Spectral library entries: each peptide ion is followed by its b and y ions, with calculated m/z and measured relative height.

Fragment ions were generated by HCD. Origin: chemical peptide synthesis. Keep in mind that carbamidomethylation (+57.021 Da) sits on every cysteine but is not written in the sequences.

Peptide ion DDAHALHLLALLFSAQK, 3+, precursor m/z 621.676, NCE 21
(529.275,1.000) b10(2+)
(585.817,0.850) b11(2+)
(493.756,0.650) b9(2+)
(580.309,0.630) y5
(642.359,0.590) b12(2+)
(437.214,0.560) b8(2+)
(693.393,0.450) y6
(877.514,0.420) y8
(806.477,0.310) y7
(433.241,0.190) y4
(380.672,0.180) b7(2+)
(715.893,0.180) b13(2+)
(990.598,0.180) y9
(858.957,0.120) b16(2+)
(760.337,0.110) b7
(759.409,0.090) b14(2+)
(147.113,0.080) y1
(346.208,0.070) y3
(712.935,0.070) y13(2+)
(781.464,0.060) y14(2+)
(873.421,0.050) b8
(275.171,0.040) y2
(620.874,0.040) y11(2+)
(1057.542,0.040) b10
(1170.627,0.040) b11
(347.200,0.030) y6(2+)
(403.742,0.030) y7(2+)
(439.157,0.030) b4
(552.345,0.030) y10(2+)
(677.416,0.030) y12(2+)
(816.983,0.030) y15(2+)
(231.061,0.020) b2
(495.803,0.020) y9(2+)
(510.194,0.020) b5
(623.278,0.020) b6
(794.928,0.020) b15(2+)
(1103.682,0.020) y10
(439.261,0.010) y8(2+)
(986.505,0.010) b9

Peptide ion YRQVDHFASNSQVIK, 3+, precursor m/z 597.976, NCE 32
(400.196,1.000) b6(2+)
(662.326,0.900) b5
(846.468,0.760) y8
(717.331,0.660) b12(2+)
(799.385,0.580) b6
(775.431,0.440) y7
(473.730,0.410) b7(2+)
(766.866,0.370) b13(2+)
(147.113,0.300) y1
(653.302,0.290) b11(2+)
(993.536,0.290) y9
(509.249,0.250) b8(2+)
(609.786,0.230) b10(2+)
(260.197,0.220) y2
(552.765,0.110) b9(2+)
(565.801,0.110) y10(2+)
(574.356,0.080) y5
(688.399,0.080) y6
(547.299,0.070) b4
(359.265,0.060) y3
(1017.490,0.060) b8
(823.408,0.050) b14(2+)
(946.453,0.050) b7
(320.172,0.020) b2
(331.666,0.020) b5(2+)
(448.230,0.020) b3
(487.324,0.020) y4

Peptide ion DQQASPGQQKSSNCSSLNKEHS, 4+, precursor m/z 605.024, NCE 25
(682.648,1.000) y19(3+)
(725.335,0.940) y20(3+)
(725.663,0.890) b20(3+)
(629.959,0.830) y17(3+)
(658.969,0.710) y18(3+)
(244.093,0.620) b2
(372.151,0.190) y3
(443.188,0.100) b4
(944.434,0.070) y17(2+)
(771.349,0.040) b21(3+)
(243.109,0.030) y2
(530.221,0.030) b5
(597.608,0.030) y16(3+)
(675.291,0.030) y12(2+)
(987.950,0.030) y18(2+)
(531.238,0.020) y9(2+)
(614.289,0.020) y5
(739.339,0.020) y13(2+)
(814.405,0.020) y7
(106.050,0.010) y1
(867.397,0.010) y15(2+)
(895.908,0.010) y16(2+)

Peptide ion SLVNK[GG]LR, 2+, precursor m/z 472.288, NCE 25
(743.452,1.000) y5
(644.384,0.810) y4
(201.123,0.630) b2
(372.230,0.400) y5(2+)
(288.203,0.150) y2
(530.341,0.150) y3
(300.192,0.110) b3
(175.119,0.090) y1
(428.772,0.070) y6(2+)
(656.373,0.050) b5
(769.457,0.030) b6
(322.696,0.020) y4(2+)
(414.235,0.020) b4

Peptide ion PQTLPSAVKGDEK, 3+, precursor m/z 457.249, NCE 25
(547.796,1.000) b11(2+)
(465.748,0.610) y9(2+)
(276.155,0.590) y2
(572.814,0.380) y11(2+)
(226.119,0.330) b2
(930.489,0.280) y9
(636.843,0.170) y12(2+)
(440.250,0.150) b4
(448.204,0.150) y4
(576.299,0.150) y5
(522.290,0.100) y10(2+)
(327.166,0.090) b3
(147.113,0.080) y1
(695.372,0.080) b7
(794.441,0.070) b8
(612.317,0.060) b12(2+)
(675.367,0.060) y6
(833.436,0.060) y8
(338.187,0.050) y6(2+)
(746.404,0.050) y7
(288.653,0.040) y5(2+)
(373.706,0.030) y7(2+)
(624.335,0.020) b6
(490.282,0.010) b10(2+)

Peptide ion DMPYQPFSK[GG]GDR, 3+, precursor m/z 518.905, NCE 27
(654.820,1.000) y10(2+)
(920.458,0.740) y7
(460.733,0.160) y7(2+)
(676.337,0.120) y5
(247.075,0.110) b2
(1048.517,0.110) y8
(347.167,0.070) y3
(524.762,0.060) y8(2+)
(606.294,0.060) y9(2+)
(589.305,0.050) y4
(175.119,0.040) y1
(338.672,0.040) y5(2+)
(823.406,0.040) y6
(1211.580,0.040) y9
(720.340,0.020) y11(2+)
(412.206,0.010) y6(2+)

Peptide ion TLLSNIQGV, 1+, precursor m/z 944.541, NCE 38
(215.139,1.000) b2
(328.223,0.220) b3
(303.166,0.070) y3
(118.086,0.060) y1
(415.255,0.060) b4
(529.298,0.060) b5
(642.382,0.060) b6
(175.108,0.030) y2
(530.293,0.010) y5

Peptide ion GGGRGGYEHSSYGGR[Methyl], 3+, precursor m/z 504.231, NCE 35
(734.322,1.000) b8
(640.305,0.950) y6
(553.273,0.540) y5
(436.194,0.370) b9(2+)
(605.279,0.270) b7
(466.241,0.260) y4
(303.178,0.170) y3
(479.710,0.130) b10(2+)
(389.186,0.100) y7(2+)
(189.135,0.090) y1
(777.364,0.090) y7
(328.173,0.050) b4
(442.216,0.050) b6
(592.260,0.050) y11(2+)
(115.050,0.030) b2
(871.381,0.010) b9

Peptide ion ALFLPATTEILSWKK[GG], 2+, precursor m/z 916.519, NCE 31
(332.197,1.000) b3
(1387.758,1.000) y11
(694.383,0.500) y11(2+)
(185.128,0.210) b2
(662.362,0.150) y4
(750.925,0.130) y12(2+)
(775.446,0.120) y5
(445.281,0.110) b4
(1118.620,0.100) y8
(1219.668,0.090) y9
(389.251,0.070) y2
(575.330,0.070) y3
(1290.705,0.060) y10
(888.530,0.050) y6
(261.156,0.040) y1
(1017.573,0.040) y7
(1500.842,0.040) y12
(714.419,0.030) b7
(824.459,0.030) y13(2+)

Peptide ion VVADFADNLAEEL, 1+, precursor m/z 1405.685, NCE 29
(945.468,1.000) b9
(832.384,0.430) b8
(718.341,0.320) b7
(532.277,0.240) b5
(603.314,0.230) b6
(1016.505,0.220) b10
(385.208,0.200) b4
(199.144,0.110) b2
(1145.547,0.110) b11
(1274.590,0.070) b12
(270.181,0.050) b3
(461.224,0.050) y4
(874.415,0.050) y8
(261.145,0.040) y2
(390.187,0.040) y3
(574.308,0.030) y5
(803.378,0.030) y7
(132.102,0.010) y1
(1021.484,0.010) y9

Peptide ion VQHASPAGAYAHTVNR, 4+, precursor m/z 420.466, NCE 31
(489.278,1.000) y4
(626.337,0.920) y5
(494.752,0.830) y9(2+)
(523.262,0.670) b5
(697.374,0.670) y6
(313.672,0.580) y5(2+)
(530.270,0.510) y10(2+)
(430.722,0.410) y7(2+)
(365.193,0.310) b3
(310.661,0.290) b6(2+)
(349.191,0.280) y6(2+)
(388.230,0.260) y3
(860.437,0.260) y7
(578.797,0.210) y11(2+)
(436.230,0.190) b4
(466.241,0.170) y8(2+)
(175.119,0.150) y1
(289.162,0.130) y2
(988.496,0.120) y9
(262.135,0.110) b5(2+)
(386.200,0.100) y11(3+)
(311.163,0.090) y8(3+)
(1059.533,0.070) y10
(228.134,0.040) b2
(931.474,0.040) y8
(346.180,0.030) b7(2+)
(415.211,0.030) y12(3+)
(484.576,0.030) y14(3+)
(622.313,0.030) y12(2+)
(183.100,0.020) b3(2+)
(374.690,0.020) b8(2+)
(464.234,0.020) b14(3+)
(748.374,0.020) b8
(819.411,0.020) b9
(218.619,0.010) b4(2+)
(410.209,0.010) b9(2+)